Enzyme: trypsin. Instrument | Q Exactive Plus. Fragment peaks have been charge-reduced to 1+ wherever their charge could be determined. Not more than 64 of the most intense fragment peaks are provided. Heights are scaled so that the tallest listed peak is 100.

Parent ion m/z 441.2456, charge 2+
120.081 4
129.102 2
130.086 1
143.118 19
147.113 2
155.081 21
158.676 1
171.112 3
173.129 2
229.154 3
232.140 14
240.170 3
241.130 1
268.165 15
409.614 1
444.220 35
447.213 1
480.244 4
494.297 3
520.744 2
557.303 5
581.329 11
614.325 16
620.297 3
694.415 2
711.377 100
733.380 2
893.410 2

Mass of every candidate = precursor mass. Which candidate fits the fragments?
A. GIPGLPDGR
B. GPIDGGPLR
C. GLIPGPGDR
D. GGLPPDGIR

Choice A, GIPGLPDGR.

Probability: 99%
Fragment ions: 232.14 -> y2+; 444.22 -> y4+; 557.30 -> y5+; 614.33 -> y6+; 711.38 -> y7+; 171.11 -> b2+; 268.17 -> b3+; 143.12 -> a2+; 240.17 -> a3+; 155.08 -> int PG; 480.24 -> int PGLPD